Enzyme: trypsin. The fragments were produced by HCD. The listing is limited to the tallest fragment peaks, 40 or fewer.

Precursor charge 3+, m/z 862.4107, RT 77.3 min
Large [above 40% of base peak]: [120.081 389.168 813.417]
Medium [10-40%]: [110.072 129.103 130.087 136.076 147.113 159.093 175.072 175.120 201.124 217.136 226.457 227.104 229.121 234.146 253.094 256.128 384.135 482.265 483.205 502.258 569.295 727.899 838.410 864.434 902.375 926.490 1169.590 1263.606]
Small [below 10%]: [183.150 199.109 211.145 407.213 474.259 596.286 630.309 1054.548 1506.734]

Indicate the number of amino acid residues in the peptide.
Residues: 22.

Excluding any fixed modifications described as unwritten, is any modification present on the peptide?
The answer is yes: oxidation on M11.

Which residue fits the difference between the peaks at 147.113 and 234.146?
Spacing 87.033 -> serine (S), residue mass 87.032.

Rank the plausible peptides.
SSVDIQPEWNM[Oxidation]LDQIPFSTFSK
Confidence: 99%
Other contenders: none close

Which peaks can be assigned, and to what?
147.113: y1 +K | 234.146: y2 +S | 482.265: y4 +TF | 569.295: y5 +S | 813.417: y7 +PF | 407.213: y7^2 | 926.490: y8 +I | 1054.548: y9 +Q | 1169.590: y10 +D | 175.072: b2 +SS | 389.168: b4 +VD | 502.258: b5 +I | 630.309: b6 +Q | 129.103: y1-H2O | 130.087: y1-NH3 | 256.128: b3-H2O | 838.410: b8-H2O | 474.259: a5 | 183.150: internal-IP-CO | 199.109: internal-PE-CO | 201.124: internal-DI-CO | 211.145: internal-IP | 227.104: internal-PE | 229.121: internal-DI | 120.081: imm(F) | 159.093: imm(W)

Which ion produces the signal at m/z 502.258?
It is b5 at m/z 502.258: the first 5 residues (SSVDI), charge 1+.

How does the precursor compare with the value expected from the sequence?
Theory gives m/z 862.4125; the error is then -2.0 ppm.

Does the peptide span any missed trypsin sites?
Zero.